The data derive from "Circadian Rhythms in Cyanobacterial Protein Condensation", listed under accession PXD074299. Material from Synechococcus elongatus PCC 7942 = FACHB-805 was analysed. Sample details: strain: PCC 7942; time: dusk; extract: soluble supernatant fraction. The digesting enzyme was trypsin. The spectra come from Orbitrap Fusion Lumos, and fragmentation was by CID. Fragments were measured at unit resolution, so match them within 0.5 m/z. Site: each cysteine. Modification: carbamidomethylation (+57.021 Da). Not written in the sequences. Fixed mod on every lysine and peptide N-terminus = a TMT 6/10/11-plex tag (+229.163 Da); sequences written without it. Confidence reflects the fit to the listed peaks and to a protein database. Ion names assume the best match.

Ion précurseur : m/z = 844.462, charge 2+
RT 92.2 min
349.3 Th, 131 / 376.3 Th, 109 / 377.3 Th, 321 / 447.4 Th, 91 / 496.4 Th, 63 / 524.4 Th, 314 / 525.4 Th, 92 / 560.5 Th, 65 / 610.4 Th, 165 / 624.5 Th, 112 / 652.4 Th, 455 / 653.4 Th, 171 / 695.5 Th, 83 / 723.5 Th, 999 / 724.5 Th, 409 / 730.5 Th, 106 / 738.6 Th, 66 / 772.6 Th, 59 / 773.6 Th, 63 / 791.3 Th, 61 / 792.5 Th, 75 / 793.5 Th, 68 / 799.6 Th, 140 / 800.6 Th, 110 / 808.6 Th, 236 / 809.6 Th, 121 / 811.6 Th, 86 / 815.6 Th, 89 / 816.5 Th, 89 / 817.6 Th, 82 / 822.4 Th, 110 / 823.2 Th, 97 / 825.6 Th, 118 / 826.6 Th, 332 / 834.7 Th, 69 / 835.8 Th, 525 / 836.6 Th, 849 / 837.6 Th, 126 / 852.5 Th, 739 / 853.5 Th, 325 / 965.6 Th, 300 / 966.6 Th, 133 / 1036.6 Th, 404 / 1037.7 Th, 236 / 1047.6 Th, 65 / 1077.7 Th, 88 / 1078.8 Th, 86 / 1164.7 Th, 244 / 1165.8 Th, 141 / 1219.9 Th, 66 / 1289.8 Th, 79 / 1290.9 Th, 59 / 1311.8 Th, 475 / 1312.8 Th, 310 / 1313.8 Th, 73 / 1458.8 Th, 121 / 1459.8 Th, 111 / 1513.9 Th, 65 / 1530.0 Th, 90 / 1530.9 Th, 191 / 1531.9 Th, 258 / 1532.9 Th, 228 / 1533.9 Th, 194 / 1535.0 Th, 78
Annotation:
y7: 852.5
y8 +L: 965.6
y9 +A: 1036.6
y10 +Q: 1164.7
y11 +F: 1311.8
b1 +F: 377.3
b2 +F: 524.4
b3 +Q: 652.4
b4 +A: 723.5
b5 +L: 836.6
b7 +PN: 1047.6
b9 +AT: 1219.9
b11 +FF: 1513.9
a1: 349.3
a2: 496.4
a3: 624.5
a4: 695.5
a5: 808.6
precursor-H2O(2+): 835.8
b2 iso1: 525.4
b3 iso1: 653.4
b4 iso1: 724.5
b5 iso1: 837.6
y7 iso1: 853.5
y8 iso1: 966.6
y9 iso1: 1037.7
y10 iso1: 1165.8
y11 iso1: 1312.8
What it could be:
* FFQALPNATFFR	high, 99%
Modified residues: only the fixed ones; Formula: C80[13C]4H119N18[15N]O18; Monoisotopic mass: 1686.9085 Da; Backbone bonds with an ion: 8 of 11; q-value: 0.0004